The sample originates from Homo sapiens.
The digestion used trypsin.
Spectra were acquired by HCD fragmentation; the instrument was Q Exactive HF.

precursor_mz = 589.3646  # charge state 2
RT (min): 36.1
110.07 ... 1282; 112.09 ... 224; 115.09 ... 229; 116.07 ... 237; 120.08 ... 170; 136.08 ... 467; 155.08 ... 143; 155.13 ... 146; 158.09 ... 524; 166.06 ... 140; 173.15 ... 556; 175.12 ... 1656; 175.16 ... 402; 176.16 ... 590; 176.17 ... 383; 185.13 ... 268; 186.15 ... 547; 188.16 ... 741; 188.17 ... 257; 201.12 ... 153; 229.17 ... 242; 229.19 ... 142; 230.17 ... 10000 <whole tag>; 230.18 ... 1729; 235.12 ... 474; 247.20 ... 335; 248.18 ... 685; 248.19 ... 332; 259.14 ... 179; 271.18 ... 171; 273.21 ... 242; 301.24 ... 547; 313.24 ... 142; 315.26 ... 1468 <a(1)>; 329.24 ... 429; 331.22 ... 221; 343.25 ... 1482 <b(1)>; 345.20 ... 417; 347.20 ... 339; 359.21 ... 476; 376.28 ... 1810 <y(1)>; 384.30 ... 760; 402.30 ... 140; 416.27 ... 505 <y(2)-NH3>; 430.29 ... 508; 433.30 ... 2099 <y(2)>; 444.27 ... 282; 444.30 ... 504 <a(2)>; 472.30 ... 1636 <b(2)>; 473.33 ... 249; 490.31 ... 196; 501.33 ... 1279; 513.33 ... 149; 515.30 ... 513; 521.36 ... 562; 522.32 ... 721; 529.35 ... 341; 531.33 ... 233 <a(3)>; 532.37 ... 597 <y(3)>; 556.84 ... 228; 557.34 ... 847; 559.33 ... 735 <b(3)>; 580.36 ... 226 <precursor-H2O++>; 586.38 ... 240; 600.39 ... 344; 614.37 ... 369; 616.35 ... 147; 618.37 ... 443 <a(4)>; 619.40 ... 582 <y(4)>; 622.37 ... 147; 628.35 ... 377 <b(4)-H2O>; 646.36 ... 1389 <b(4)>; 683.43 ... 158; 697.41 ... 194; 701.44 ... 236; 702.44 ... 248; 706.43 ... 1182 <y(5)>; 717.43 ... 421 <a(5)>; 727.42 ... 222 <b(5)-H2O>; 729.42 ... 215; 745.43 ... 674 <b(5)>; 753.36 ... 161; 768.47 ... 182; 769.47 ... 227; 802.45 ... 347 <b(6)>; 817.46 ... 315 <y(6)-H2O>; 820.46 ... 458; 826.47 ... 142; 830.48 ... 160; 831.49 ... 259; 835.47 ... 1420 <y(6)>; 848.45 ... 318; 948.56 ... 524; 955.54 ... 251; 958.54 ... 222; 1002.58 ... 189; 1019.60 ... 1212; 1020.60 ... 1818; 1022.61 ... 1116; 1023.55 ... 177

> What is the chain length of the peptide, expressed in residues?
A total of 7 residues.

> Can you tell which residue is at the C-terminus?
Lysine, symbol K.

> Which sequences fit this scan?
(+229.16)-IESSVGK(+229.16)
Assignment confidence: high
Other candidates: none